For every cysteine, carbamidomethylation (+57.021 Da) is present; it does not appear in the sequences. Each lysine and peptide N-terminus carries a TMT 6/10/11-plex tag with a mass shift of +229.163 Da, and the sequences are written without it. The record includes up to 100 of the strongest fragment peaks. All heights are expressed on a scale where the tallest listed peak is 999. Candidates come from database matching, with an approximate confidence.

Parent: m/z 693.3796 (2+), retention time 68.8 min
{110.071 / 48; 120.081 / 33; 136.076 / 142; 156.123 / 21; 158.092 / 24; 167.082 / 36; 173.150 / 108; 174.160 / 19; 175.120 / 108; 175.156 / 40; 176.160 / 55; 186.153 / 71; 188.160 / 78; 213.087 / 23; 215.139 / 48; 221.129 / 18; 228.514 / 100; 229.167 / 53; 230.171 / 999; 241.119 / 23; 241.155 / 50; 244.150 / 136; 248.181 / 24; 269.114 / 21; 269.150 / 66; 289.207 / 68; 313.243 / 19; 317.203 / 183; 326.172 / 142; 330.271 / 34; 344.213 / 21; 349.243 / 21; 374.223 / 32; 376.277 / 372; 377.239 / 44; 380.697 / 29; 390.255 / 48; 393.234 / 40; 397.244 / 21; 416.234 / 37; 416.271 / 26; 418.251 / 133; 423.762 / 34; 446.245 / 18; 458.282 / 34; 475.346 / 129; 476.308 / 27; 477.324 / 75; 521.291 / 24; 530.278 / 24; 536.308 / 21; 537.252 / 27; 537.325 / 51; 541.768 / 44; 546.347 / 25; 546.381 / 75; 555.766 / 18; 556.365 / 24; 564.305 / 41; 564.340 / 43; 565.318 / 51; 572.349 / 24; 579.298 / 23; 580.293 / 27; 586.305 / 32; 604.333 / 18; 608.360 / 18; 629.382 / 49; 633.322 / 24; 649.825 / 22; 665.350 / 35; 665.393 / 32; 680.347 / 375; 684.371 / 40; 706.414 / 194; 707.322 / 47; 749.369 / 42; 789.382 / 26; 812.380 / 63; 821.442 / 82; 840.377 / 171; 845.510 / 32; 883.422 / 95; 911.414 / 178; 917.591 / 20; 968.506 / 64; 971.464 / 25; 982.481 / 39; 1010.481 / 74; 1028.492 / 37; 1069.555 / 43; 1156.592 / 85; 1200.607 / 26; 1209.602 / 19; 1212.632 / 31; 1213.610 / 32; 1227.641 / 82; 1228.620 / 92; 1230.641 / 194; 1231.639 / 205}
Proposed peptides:
* STFDCAVK (near certain)
Mods: only the fixed ones | Molecular formula: C55[13C]8H102N12[15N]2O18S | Theoretical neutral mass: 1384.7426 Da | Error: +1.5 ppm | Bonds covered: 7 of 7 | Protein: Mitochondrial import inner membrane translocase subunit TIM17 (TIM17, P39515) | Position in protein: 73-80 | Specificity: one end was not made by the enzyme
Assigned peaks: 230.171 [whole tag] | 680.347 [b4] | 376.277 [y1] | 706.414 [y4] | 317.203 [b1] | 911.414 [b6] | 840.377 [b5] | 418.251 [b2] | 475.346 [y2] | 883.422 [a6] | 821.442 [y5] | 546.381 [y3] | 1010.481 [b7] | 289.207 [a1] | 968.506 [y6] | 812.380 [a5] | 565.318 [b3] | 537.325 [a3] | 390.255 [a2] | 1069.555 [y7] | 684.371 [parent-H2O++] | 120.081 [imm. F]

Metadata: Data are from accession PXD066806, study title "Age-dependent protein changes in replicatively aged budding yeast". The sample comes from Saccharomyces cerevisiae. Recorded for this sample: strain: BY4743 (diploid); material: isolated nuclei. Proteins were digested with trypsin. Data acquired on Q Exactive.